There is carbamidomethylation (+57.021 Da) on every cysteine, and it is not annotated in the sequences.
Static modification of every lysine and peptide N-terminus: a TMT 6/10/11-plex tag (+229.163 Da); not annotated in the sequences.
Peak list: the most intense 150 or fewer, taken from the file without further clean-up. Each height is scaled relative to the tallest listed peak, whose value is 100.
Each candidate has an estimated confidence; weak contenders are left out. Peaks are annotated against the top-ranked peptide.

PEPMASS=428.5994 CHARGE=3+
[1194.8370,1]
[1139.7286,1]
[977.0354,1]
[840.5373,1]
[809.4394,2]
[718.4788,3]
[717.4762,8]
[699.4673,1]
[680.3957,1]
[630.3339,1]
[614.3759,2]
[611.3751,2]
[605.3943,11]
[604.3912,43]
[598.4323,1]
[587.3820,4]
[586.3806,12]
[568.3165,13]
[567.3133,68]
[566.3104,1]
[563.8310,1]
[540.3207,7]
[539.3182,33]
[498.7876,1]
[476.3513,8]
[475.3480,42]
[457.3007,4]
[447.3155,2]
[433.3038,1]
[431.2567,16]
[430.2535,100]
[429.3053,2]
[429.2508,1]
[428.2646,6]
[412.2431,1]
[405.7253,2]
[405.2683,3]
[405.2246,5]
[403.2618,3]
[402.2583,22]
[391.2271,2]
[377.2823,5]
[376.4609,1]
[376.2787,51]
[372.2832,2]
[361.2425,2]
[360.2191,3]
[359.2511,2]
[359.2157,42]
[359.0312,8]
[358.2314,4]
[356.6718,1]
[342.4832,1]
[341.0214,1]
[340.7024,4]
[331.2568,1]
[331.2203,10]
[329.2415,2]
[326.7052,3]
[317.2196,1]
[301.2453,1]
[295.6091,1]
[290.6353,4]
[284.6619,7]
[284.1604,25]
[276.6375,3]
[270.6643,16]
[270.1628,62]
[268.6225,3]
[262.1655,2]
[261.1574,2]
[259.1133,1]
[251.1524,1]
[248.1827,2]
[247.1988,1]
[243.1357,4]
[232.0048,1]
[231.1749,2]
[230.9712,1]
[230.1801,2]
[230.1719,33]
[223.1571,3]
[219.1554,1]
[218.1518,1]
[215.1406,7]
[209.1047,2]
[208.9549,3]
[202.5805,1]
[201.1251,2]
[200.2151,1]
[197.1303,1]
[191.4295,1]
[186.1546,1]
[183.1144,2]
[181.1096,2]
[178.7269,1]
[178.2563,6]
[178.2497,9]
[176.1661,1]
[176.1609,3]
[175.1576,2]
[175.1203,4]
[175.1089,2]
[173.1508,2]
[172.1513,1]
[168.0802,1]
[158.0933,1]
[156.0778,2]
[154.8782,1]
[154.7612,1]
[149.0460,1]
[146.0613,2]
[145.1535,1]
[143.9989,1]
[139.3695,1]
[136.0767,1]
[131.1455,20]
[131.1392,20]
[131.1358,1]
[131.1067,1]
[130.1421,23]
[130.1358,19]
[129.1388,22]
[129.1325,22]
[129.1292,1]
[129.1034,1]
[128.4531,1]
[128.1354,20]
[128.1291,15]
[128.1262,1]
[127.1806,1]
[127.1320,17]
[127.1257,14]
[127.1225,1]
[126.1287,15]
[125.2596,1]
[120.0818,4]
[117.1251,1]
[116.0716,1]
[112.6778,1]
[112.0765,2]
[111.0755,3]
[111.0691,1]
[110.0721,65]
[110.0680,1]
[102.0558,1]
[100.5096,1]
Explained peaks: 102.0558 (immonium E), 110.0721 (immonium H), 111.0755 (immonium H iso1), 126.1287 (tag reporter), 127.1225 (tag reporter), 127.1257 (tag reporter), 127.1320 (tag reporter), 128.1262 (tag reporter), 128.1291 (tag reporter), 128.1354 (tag reporter), 129.1292 (tag reporter), 129.1325 (tag reporter), 129.1388 (tag reporter), 130.1358 (tag reporter), 130.1421 (tag reporter), 131.1358 (tag reporter), 131.1392 (tag reporter), 131.1455 (tag reporter), 181.1096 (internal AH-CO), 209.1047 (internal AH), 215.1406 (internal IE-CO), 223.1571 (internal HI-CO), 230.1719 (intact tag), 231.1749 (intact tag iso1), 243.1357 (internal IE), 251.1524 (internal HI), 284.1604 (b3 2+), 284.6619 (b3 2+ iso1), 331.2203 (a1), 340.7024 (b4 2+), 359.2157 (b1), 359.2511 (y1-NH3), 360.2191 (b1 iso1), 376.2787 (y1), 377.2823 (y1 iso1), 402.2583 (a2), 403.2618 (a2 iso1), 405.2246 (b5 2+), 405.7253 (b5 2+ iso1), 412.2431 (b2-H2O), 430.2535 (b2), 431.2567 (b2 iso1), 475.3480 (y2), 476.3513 (y2 iso1), 539.3182 (a3), 540.3207 (a3 iso1), 567.3133 (b3), 568.3165 (b3 iso1), 586.3806 (y3-H2O), 587.3820 (y3-H2O iso1), 604.3912 (y3), 605.3943 (y3 iso1), 680.3957 (b4), 699.4673 (y4-H2O), 717.4762 (y4), 718.4788 (y4 iso1), 809.4394 (b5)
Call: EAHIEVK - firm
Modifications: only the fixed ones; Monoisotopic mass: 1282.7651 Da; Explained intensity: 79%; Bonds covered: 6 of 6; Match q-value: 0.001; Neutral mass: 1282.776 Da

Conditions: Biological source: Desulfitobacterium hafniense DCB-2. Conditions of this sample: strain: DCB-2; material: cells; extract: OFF-Gel peptide fraction; fraction: 04. Proteins were digested with trypsin. The spectra come from Orbitrap Fusion Lumos, and fragmentation was by HCD.